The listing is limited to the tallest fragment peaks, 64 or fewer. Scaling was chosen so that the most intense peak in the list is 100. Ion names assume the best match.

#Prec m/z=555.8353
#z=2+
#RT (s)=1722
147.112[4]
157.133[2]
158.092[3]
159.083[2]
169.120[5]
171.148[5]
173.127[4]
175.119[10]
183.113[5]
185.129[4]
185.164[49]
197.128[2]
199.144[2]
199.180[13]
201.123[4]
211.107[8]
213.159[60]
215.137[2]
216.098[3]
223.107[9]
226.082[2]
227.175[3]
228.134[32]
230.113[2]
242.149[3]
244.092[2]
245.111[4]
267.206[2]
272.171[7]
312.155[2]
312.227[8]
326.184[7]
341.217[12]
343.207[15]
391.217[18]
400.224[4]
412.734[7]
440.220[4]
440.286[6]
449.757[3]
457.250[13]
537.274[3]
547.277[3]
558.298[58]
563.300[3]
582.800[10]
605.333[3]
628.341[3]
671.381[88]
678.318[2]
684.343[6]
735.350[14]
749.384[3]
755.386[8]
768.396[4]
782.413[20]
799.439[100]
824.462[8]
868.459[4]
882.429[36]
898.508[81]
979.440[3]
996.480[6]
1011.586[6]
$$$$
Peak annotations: y1 +R (175.119) | y3 +PA (343.207) | y4 +N (457.250) | y5 +T (558.298) | y6 +I (671.381) | y7 +Q (799.439) | y7 2+ (400.224) | y8 +V (898.508) | y8 2+ (449.757) | y9 +L (1011.586) | b2 +VL (213.159) | b3 +V (312.227) | b4 +Q (440.286) | y1-NH3 (158.092) | y3-NH3 (326.184) | y4-NH3 (440.220) | y7-NH3 (782.413) | y7-H2O 2+ (391.217) | a2 (185.164) | int(IT-H2O) (197.128) | int(IT) (215.137) | int(TN) (216.098) | int(VQ) (228.134) | int(QI) (242.149) | int(LVQ) (341.217)
Plausible peptides:
#1 VLVQITNPAR (confidence 0.99)
Precursor error: +0.3 ppm | Explained intensity: 73% | Cleavages seen: 8 of 9 | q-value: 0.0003 | Order taken from the database: P8-A9

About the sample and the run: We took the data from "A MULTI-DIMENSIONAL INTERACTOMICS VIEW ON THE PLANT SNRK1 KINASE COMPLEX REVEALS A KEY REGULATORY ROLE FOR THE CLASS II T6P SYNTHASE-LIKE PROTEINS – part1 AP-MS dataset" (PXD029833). Sample from Arabidopsis thaliana. Digested with trypsin.